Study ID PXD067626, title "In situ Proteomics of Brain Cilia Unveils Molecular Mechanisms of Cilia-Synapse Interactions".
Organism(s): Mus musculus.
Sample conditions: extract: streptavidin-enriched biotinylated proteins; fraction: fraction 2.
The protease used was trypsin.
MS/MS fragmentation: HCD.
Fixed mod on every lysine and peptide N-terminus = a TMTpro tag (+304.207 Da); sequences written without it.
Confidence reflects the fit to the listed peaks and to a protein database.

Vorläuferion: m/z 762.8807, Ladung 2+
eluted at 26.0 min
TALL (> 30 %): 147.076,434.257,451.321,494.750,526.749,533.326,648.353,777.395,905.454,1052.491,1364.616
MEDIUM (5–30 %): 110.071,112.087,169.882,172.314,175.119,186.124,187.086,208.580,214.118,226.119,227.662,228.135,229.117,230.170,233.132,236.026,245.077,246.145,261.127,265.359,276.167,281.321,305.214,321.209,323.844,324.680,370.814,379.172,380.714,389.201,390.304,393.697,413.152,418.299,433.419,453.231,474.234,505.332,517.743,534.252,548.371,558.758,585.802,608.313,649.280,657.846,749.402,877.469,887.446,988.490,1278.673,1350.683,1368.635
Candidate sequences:
1. EVDEQM(ox)LNVQ | 99%
Error: +0.4 ppm
Intensity explained: 43%
Backbone bonds with an ion: 8 of 9
Measured neutral mass: 1523.747 Da
Ion assignments: 147.076 -> y1; 228.135 -> y2-18; 229.117 -> y2-17; 246.145 -> y2; 305.214 -> whole tag; 434.257 -> b1; 505.332 -> a2; 533.326 -> b2; 648.353 -> b3; 749.402 -> a4; 777.395 -> b4; 887.446 -> b5-18; 905.454 -> b5; 988.490 -> b6-64; 1052.491 -> b6